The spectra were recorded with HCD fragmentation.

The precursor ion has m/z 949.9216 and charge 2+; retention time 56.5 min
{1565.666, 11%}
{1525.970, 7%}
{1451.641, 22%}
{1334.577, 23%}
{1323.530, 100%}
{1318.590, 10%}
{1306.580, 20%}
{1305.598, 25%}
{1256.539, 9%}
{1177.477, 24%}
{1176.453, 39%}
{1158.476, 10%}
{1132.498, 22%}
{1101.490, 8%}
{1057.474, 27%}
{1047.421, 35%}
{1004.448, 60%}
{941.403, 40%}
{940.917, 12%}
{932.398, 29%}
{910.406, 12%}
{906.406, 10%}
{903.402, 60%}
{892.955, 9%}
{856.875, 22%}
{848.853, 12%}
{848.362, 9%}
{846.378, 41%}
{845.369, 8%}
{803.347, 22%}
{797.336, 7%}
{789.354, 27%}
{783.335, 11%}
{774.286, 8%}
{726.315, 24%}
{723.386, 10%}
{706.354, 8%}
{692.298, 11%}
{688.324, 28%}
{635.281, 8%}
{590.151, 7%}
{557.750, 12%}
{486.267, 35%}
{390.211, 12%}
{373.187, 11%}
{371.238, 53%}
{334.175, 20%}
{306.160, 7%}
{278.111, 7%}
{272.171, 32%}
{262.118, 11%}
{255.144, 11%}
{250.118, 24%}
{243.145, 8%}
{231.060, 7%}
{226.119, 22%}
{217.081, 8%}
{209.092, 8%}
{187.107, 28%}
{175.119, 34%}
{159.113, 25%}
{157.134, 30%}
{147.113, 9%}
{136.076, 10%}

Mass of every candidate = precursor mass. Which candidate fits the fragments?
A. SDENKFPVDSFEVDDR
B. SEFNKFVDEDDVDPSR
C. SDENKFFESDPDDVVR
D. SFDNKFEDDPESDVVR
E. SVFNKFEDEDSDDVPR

Option E. The b and y ion matches total 2 for A, 7 for B, 2 for C, 2 for D and 19 for E.

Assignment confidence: near certain, 99%
Peak identities:
159.113	a2
175.119	y1
187.107	b2
231.060	internal-DD
243.145	internal-NK
255.144	y2-NH3
262.118	internal-FN
272.171	y2
334.175	b3
371.238	y3
390.211	internal-FNK
486.267	y4
688.324	y6
706.354	b6-NH3
723.386	b6
726.315	y12 2+
783.335	y13 2+
803.347	y7
848.362	y14-NH3 2+
856.875	y14 2+
906.406	y15 2+
932.398	y8
940.917	precursor-H2O 2+
941.403	precursor-NH3 2+
1047.421	y9
1176.453	y10
1323.530	y11
1451.641	y12
1565.666	y13
Likely also present: ALDDDEDVKVC(+57.02)AGDDVQTGGPGAEEMR (3+, m/z 950.41): y2 306.160, y5 635.281, y6 692.298, y7 789.354, y8 846.378, y9 903.402, y10 1004.448, y11 1132.498